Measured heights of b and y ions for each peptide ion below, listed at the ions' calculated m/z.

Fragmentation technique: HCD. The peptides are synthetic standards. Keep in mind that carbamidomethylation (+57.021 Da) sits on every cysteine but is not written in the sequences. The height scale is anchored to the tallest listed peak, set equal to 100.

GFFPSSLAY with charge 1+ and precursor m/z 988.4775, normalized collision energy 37
182.081 51 y(1)+
205.097 100 b(2)+
253.118 89 y(2)+
352.166 48 b(3)+
366.202 6 y(3)+
449.218 7 b(4)+
453.234 3 y(4)+
536.250 3 b(5)+
623.282 3 b(6)+
637.319 20 y(6)+
736.366 2 b(7)+
784.388 2 y(7)+

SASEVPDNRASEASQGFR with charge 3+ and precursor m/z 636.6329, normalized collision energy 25
159.076 7 b(2)+
175.119 1 y(1)+
246.108 2 b(3)+
375.151 9 b(4)+
474.219 6 b(5)+
594.299 1 y(5)+
611.800 9 y(11)++
665.337 1 y(6)+
669.313 2 y(12)++
717.840 100 y(13)++
767.374 15 y(14)++
831.895 11 y(15)++
875.411 27 y(16)++
881.411 1 y(8)+

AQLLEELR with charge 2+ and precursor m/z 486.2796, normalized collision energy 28
175.119 4 y(1)+
200.103 83 b(2)+
288.203 9 y(2)+
313.187 23 b(3)+
330.190 2 y(5)++
386.732 3 y(6)++
417.246 9 y(3)+
426.271 2 b(4)+
450.761 2 y(7)++
546.288 31 y(4)+
555.314 1 b(5)+
659.372 55 y(5)+
684.356 1 b(6)+
772.456 100 y(6)+
797.440 1 b(7)+
900.515 1 y(7)+

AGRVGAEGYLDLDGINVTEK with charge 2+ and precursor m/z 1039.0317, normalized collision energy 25
147.113 7 y(1)+
276.155 13 y(2)+
285.167 5 b(3)+
377.203 33 y(3)+
476.271 16 y(4)+
590.314 19 y(5)+
641.337 23 b(7)+
687.836 7 b(14)++
760.420 96 y(7)+
801.400 8 b(16)++
850.934 21 b(17)++
861.421 5 b(9)+
875.447 9 y(8)+
901.458 12 b(18)++
965.979 22 b(19)++
974.505 12 b(10)+
975.002 10 y(18)++
988.531 48 y(9)+
1089.532 62 b(11)+
1103.558 11 y(10)+
1202.616 14 b(12)+
1216.642 7 y(11)+
1317.643 100 b(13)+
1374.665 8 b(14)+
1436.727 17 y(13)+
1487.749 29 b(15)+
1601.792 14 b(16)+
1700.860 22 b(17)+
1801.908 10 b(18)+
1930.950 6 b(19)+

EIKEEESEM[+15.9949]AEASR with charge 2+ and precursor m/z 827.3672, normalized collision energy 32
175.119 8 y(1)+
243.134 5 b(2)+
262.151 8 y(2)+
333.188 26 y(3)+
371.229 8 b(3)+
462.231 10 y(4)+
500.271 21 b(4)+
533.268 18 y(5)+
629.314 9 b(5)+
680.303 13 y(6)+
706.304 100 y(12)++
758.357 5 b(6)+
762.846 16 y(13)++
809.346 27 y(7)+
845.389 3 b(7)+
896.378 40 y(8)+
1025.420 33 y(9)+
1154.463 50 y(10)+
1192.504 3 b(10)+
1283.506 56 y(11)+
1411.601 13 y(12)+

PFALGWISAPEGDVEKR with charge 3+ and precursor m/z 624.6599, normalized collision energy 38
175.119 32 y(1)+
245.128 30 b(2)+
303.214 32 y(2)+
316.166 47 b(3)+
352.190 2 y(6)++
416.712 3 y(7)++
429.250 10 b(4)+
432.257 6 y(3)+
465.238 56 y(8)++
486.271 21 b(5)+
500.757 4 y(9)++
531.325 31 y(4)+
646.352 5 y(5)+
672.350 44 b(6)+
703.373 53 y(6)+
785.434 4 b(7)+
814.426 6 y(15)++
832.416 37 y(7)+
872.466 2 b(8)+
929.469 100 y(8)+
1000.506 13 y(9)+
1087.538 33 y(10)+
1200.622 7 y(11)+

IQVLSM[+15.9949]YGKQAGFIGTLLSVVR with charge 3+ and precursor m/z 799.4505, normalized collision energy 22
175.119 6 y(1)+
242.150 21 b(2)+
274.187 6 y(2)+
341.218 16 b(3)+
373.256 9 y(3)+
422.766 2 y(8)++
454.302 10 b(4)+
460.288 29 y(4)+
479.308 6 y(9)++
541.334 3 b(5)+
552.842 4 y(10)++
573.372 36 y(5)+
581.353 2 y(11)++
582.808 8 b(10)++
618.326 11 b(11)++
646.837 22 b(12)++
686.456 11 y(6)+
688.370 2 b(6)+
720.371 68 b(13)++
773.459 5 y(15)++
776.913 41 b(14)++
787.504 18 y(7)+
805.424 14 b(15)++
844.525 100 y(8)+
851.433 6 b(7)+
854.991 4 y(16)++
855.948 12 b(16)++
912.490 8 b(17)++
928.509 4 y(17)++
957.609 24 y(9)+
969.032 12 b(18)++
972.025 11 y(18)++
1012.548 3 b(19)++
1028.567 14 y(19)++
1036.550 3 b(9)+
1078.101 20 y(20)++
1104.678 5 y(10)+
1111.616 3 b(21)++
1161.699 11 y(11)+
1235.645 2 b(11)+
1292.667 5 b(12)+
1439.735 4 b(13)+

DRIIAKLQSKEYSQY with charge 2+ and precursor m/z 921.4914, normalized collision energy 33
182.081 14 y(1)+
272.135 46 b(2)+
310.140 35 y(2)+
385.219 21 b(3)+
397.172 26 y(3)+
469.793 6 b(8)++
498.303 62 b(4)+
513.309 7 b(9)++
560.235 10 y(4)+
569.341 77 b(5)+
577.356 58 b(10)++
641.878 65 b(11)++
689.278 5 y(5)+
697.436 90 b(6)+
723.409 100 b(12)++
766.925 55 b(13)++
810.520 46 b(7)+
817.373 12 y(6)+
830.954 75 b(14)++
863.978 19 y(14)++
904.405 32 y(7)+
938.578 57 b(8)+
1025.610 17 b(9)+
1032.463 5 y(8)+
1145.547 6 y(9)+
1153.705 34 b(10)+
1282.748 23 b(11)+
1445.811 3 b(12)+